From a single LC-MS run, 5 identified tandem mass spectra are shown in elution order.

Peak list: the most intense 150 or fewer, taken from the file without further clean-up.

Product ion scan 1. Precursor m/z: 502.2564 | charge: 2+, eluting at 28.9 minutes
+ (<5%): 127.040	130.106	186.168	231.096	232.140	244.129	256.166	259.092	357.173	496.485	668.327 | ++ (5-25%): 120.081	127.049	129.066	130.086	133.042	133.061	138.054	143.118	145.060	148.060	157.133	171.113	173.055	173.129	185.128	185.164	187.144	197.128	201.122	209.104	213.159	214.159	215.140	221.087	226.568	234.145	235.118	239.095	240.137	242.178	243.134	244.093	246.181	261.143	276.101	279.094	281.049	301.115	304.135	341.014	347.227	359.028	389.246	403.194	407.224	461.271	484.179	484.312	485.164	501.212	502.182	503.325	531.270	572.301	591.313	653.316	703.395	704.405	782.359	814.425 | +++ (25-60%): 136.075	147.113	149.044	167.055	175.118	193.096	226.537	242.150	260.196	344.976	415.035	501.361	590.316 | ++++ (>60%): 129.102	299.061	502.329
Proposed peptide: GDQLENLSK
P(correct): 99%
Other candidates: none
Modified residues: none; Elemental formula: C41H70N12O17; Matched intensity: 18%; Measured neutral mass: 1002.498 Da
Peaks accounted for: 129.102 (y(1)-H2O), 130.086 (y(1)-NH3), 130.106 (y(1)-H2O iso1), 145.060 (a(2)), 147.113 (y(1)), 173.055 (b(2)), 234.145 (y(2)), 301.115 (b(3)), 347.227 (y(3)), 407.224 (y(7)-H2O++), 461.271 (y(4)), 572.301 (y(5)-H2O), 590.316 (y(5)), 703.395 (y(6)), 814.425 (y(7)-NH3)

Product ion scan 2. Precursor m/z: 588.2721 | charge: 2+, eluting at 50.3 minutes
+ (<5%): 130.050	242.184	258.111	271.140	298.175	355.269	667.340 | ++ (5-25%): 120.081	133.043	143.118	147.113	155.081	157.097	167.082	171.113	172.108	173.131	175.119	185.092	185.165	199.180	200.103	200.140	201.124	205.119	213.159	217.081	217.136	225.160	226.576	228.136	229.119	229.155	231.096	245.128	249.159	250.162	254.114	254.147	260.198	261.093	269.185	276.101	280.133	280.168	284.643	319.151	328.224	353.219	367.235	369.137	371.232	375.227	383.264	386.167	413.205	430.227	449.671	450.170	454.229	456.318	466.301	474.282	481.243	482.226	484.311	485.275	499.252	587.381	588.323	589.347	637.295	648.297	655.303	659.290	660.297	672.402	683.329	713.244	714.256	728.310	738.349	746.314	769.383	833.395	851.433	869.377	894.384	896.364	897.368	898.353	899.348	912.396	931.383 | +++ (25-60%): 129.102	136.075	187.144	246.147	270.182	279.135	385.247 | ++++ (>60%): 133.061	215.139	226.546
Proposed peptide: QAADLC(+57.02)SPSLN
P(correct): 99%
Other candidates: none
Modified residues: carbamidomethylation on C6; Elemental formula: C47H78N14O19S; Matched intensity: 22%; Measured neutral mass: 1174.530 Da
Peaks accounted for: 133.043 (C(cam) immonium), 133.061 (y(1)), 172.108 (a(2)), 200.103 (b(2)), 228.136 (y(2)-H2O), 229.119 (y(2)-NH3), 246.147 (y(2)), 254.114 (b(3)-NH3), 258.111 (int AAD), 271.140 (b(3)), 280.168 (int PSL-H2O), 298.175 (int PSL), 369.137 (b(4)-NH3), 386.167 (b(4)), 413.205 (y(4)-NH3), 430.227 (y(4)), 481.243 (b(5)-H2O), 482.226 (b(5)-NH3), 499.252 (b(5)), 728.310 (b(7)-H2O), 746.314 (b(7)), 912.396 (b(9)-H2O)

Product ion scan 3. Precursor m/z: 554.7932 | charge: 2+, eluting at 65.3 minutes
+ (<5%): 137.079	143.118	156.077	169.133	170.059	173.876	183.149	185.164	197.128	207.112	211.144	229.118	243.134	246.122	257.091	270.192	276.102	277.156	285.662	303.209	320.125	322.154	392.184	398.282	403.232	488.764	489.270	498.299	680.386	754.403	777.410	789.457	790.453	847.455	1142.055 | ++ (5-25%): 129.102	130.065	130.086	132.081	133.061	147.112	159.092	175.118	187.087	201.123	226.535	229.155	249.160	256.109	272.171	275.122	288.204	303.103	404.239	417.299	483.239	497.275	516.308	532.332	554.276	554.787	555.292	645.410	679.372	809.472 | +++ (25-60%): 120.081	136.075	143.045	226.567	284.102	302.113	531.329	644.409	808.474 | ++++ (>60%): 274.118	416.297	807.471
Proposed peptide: DWYLDLRK
P(correct): 99%
Other candidates: none
Modified residues: none; Elemental formula: C52H77N13O14; Matched intensity: 65%; Measured neutral mass: 1107.572 Da
Peaks accounted for: 129.102 (y(1)-H2O), 130.086 (y(1)-NH3), 136.075 (Y immonium), 137.079 (Y immonium iso1), 147.112 (y(1)), 159.092 (W immonium), 201.123 (int LD-CO), 229.118 (int LD), 249.160 (int YL-CO), 270.192 (int LR), 274.118 (a(2)), 275.122 (a(2) iso1), 277.156 (int YL), 284.102 (b(2)-H2O), 302.113 (b(2)), 303.209 (y(2)), 404.239 (y(6)++), 416.297 (y(3)), 417.299 (y(3) iso1), 488.764 (y(7)-NH3++), 489.270 (y(7)-NH3++ iso1), 497.275 (y(7)++), 498.299 (int LDLR), 531.329 (y(4)), 532.332 (y(4) iso1), 644.409 (y(5)), 645.410 (y(5) iso1), 789.457 (y(6)-H2O), 790.453 (y(6)-H2O iso1), 807.471 (y(6)), 808.474 (y(6) iso1), 809.472 (y(6) iso2)

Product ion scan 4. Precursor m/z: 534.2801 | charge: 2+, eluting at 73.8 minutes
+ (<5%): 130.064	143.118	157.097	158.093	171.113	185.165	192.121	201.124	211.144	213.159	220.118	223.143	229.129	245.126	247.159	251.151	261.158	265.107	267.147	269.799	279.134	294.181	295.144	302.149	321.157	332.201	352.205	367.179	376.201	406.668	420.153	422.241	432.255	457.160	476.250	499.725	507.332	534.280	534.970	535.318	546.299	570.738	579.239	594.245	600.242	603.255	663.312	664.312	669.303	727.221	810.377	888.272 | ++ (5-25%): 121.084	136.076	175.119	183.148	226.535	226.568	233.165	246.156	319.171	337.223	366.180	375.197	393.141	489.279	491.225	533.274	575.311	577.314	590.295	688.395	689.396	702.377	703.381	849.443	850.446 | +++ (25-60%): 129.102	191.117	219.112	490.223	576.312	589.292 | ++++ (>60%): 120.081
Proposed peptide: AFFLVN(+0.98)EAR
P(correct): 99%
Other candidates: none
Modified residues: deamidation on N6; Elemental formula: C50H74N12O14; Matched intensity: 57%; Measured neutral mass: 1066.546 Da
Peaks accounted for: 120.081 (F immonium), 121.084 (F immonium iso1), 158.093 (y(1)-NH3), 175.119 (y(1)), 185.165 (int LV-CO), 191.117 (a(2)), 192.121 (a(2) iso1), 213.159 (int LV), 219.112 (b(2)), 220.118 (b(2) iso1), 229.129 (y(2)-NH3), 233.165 (int FL-CO), 246.156 (y(2)), 247.159 (y(2) iso1), 261.158 (int FL), 267.147 (int FF-CO), 295.144 (int FF), 366.180 (b(3)), 375.197 (y(3)), 376.201 (y(3) iso1), 490.223 (y(4)), 491.225 (y(4) iso1), 534.280 (p++), 589.292 (y(5)), 590.295 (y(5) iso1), 702.377 (y(6)), 703.381 (y(6) iso1), 849.443 (y(7)), 850.446 (y(7) iso1)

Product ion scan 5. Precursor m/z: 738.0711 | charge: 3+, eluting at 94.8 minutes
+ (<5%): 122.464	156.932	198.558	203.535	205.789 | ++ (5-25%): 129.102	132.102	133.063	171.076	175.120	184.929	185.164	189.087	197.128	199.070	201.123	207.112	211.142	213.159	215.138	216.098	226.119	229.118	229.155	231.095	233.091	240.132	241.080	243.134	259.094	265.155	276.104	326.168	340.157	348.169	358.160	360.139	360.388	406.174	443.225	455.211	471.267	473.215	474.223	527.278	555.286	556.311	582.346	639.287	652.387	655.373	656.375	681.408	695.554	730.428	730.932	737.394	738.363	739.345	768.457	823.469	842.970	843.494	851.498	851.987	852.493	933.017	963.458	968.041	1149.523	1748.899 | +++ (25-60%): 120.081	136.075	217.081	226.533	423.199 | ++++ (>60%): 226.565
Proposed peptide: KQADIVIALTHLGVGQGYSEL
P(correct): 90%
Other candidates: none
Modified residues: none; Elemental formula: C99H162N26O31; Matched intensity: 25%; Measured neutral mass: 2211.191 Da
Peaks accounted for: 120.081 (b(2)-H2O++), 132.102 (y(1)), 136.075 (Y immonium), 240.132 (b(2)-NH3), 243.134 (y(2)-H2O), 348.169 (y(3)), 406.174 (int GQGY), 443.225 (b(4)), 556.311 (b(5)), 652.387 (b(12)++), 655.373 (b(6)), 656.375 (b(6) iso1), 730.428 (b(14)++), 730.932 (b(14)++ iso1), 768.457 (b(7)), 842.970 (b(17)-NH3++), 851.498 (b(17)++), 933.017 (b(18)++)

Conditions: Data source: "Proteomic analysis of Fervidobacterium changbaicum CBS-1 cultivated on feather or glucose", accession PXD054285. The specimen is from Fervidobacterium changbaicum. The sample: strain: CBS-1; genome: CP026721. Proteins were proteolysed with trypsin. Spectra were acquired on Orbitrap Exploris 480.